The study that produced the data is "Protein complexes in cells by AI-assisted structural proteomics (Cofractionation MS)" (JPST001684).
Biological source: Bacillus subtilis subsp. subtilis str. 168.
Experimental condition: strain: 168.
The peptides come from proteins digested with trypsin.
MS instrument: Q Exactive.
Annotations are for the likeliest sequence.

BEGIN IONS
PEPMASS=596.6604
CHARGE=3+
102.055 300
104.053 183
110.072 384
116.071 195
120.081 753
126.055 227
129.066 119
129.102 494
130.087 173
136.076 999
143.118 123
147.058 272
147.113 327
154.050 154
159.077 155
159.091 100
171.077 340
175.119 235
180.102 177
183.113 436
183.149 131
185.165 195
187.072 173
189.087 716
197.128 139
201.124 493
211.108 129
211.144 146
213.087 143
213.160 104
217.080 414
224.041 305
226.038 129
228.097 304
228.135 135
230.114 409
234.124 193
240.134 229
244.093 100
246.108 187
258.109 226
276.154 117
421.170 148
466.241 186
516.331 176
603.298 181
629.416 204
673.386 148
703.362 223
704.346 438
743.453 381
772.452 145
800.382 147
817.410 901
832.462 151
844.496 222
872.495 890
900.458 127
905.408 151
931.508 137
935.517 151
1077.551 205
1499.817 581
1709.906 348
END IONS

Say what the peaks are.
147.113,y1 +K
276.154,y2 +E
703.362,y6
817.410,y7 +N
516.331,b4
629.416,b5 +L
743.453,b6 +N
872.495,b7 +E
129.102,y1-H2O
130.087,y1-NH3
800.382,y7-NH3
102.055,E immonium
120.081,F immonium

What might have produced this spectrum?
FRLVLNEVNGQEIEK (prob. 99%)

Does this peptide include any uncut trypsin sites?
Yes: after R2 (1 in all).